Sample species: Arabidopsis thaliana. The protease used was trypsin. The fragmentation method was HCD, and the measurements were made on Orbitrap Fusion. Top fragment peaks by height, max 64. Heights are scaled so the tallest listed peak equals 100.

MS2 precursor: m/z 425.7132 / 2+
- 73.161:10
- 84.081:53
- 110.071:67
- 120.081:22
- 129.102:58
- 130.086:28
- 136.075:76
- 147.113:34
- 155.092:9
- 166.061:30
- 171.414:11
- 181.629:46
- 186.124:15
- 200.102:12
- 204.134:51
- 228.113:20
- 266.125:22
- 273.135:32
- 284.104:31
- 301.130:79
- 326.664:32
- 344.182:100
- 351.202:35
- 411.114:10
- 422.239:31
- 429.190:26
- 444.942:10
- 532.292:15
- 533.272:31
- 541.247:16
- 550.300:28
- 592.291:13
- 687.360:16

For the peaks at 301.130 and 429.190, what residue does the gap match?
The separation is 128.060, consistent with glutamine (Q) at residue mass 128.059.

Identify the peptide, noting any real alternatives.
YHQAFGK
Confidence: very strong, 99%
Other contenders: none close

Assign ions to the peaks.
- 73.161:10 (?)
- 84.081:53 (immonium K-NH3)
- 110.071:67 (immonium H)
- 120.081:22 (immonium F)
- 129.102:58 (y1-H2O)
- 130.086:28 (y1-NH3)
- 136.075:76 (immonium Y)
- 147.113:34 (y1)
- 155.092:9 (?)
- 166.061:30 (?)
- 171.414:11 (?)
- 181.629:46 (?)
- 186.124:15 (y2-H2O)
- 200.102:12 (int(QA))
- 204.134:51 (y2)
- 228.113:20 (?)
- 266.125:22 (int(HQ))
- 273.135:32 (a2)
- 284.104:31 (?)
- 301.130:79 (b2)
- 326.664:32 (?)
- 344.182:100 (y6++)
- 351.202:35 (y3)
- 411.114:10 (?)
- 422.239:31 (y4)
- 429.190:26 (b3)
- 444.942:10 (?)
- 532.292:15 (?)
- 533.272:31 (y5-NH3)
- 541.247:16 (?)
- 550.300:28 (y5)
- 592.291:13 (?)
- 687.360:16 (y6)

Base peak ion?
For m/z 344.182, the assignment is y6++: the last 6 residues (HQAFGK), charge 2+.